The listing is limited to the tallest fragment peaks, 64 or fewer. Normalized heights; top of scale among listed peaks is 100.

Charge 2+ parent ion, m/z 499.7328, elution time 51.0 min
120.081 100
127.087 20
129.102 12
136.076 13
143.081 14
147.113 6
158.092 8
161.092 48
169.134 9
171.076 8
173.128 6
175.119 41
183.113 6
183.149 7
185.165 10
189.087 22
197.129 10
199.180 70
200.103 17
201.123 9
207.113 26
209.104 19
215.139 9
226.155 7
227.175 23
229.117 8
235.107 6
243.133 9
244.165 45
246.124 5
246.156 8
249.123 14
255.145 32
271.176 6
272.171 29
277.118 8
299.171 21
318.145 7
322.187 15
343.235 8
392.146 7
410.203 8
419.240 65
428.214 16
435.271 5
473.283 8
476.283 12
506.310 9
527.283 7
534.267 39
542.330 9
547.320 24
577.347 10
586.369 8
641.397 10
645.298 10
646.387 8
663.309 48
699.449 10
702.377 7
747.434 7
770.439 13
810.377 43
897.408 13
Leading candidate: TSFEDFPR
Conf.: 99%
Intensity explained: 51%; Species: Salpingoeca rosetta; Neutral mass: 997.451 Da; Order taken from the database: none
Peak annotations:
175.12	y1+ +R
272.17	y2+ +P
419.24	y3+ +F
534.27	y4+ +D
663.31	y5+ +E
810.38	y6+ +F
897.41	y7+ +S
189.09	b2+ +TS
158.09	y1-NH3+
255.15	y2-NH3+
645.30	y5-H2O+
171.08	b2-H2O+
318.15	b3-H2O+
161.09	a2+
207.11	internal SF-CO
235.11	internal SF
249.12	internal FE-CO
277.12	internal FE
392.15	internal FED
120.08	Imm-F

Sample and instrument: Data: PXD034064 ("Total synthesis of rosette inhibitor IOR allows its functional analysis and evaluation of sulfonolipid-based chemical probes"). Proteolysis: trypsin.